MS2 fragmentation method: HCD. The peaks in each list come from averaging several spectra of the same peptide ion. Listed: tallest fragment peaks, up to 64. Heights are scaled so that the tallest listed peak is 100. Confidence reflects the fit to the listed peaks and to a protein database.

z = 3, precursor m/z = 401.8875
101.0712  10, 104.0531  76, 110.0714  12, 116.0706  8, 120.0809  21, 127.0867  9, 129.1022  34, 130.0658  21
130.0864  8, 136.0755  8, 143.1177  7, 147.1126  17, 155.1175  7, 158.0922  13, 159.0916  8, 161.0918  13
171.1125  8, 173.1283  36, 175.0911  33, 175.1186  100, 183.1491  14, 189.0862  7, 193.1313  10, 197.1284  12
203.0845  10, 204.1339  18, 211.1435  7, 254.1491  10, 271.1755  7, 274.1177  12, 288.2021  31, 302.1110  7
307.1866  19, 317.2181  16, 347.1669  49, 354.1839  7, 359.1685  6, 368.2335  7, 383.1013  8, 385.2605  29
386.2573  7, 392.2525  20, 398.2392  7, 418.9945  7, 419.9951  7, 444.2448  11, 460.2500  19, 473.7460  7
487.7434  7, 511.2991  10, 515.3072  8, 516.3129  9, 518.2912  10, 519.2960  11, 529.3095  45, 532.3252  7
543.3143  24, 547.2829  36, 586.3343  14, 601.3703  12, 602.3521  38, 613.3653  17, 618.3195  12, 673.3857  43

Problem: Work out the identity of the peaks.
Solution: y1 +R = 175.1186 | y3 +GD = 347.1669 | y4 +L = 460.2500 | y5 +S = 547.2829 | y6 +A = 618.3195 | b5 = 586.3343 | y1-NH3 = 158.0922 | b2-NH3 = 211.1435 | int(TWA) = 359.1685 | imm. W = 159.0916

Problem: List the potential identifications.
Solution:
1. KVTWAASLGDR (confidence 0.99)

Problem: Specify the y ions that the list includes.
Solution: y1, y3, y4, y5 and y6.

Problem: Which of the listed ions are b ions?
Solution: b5.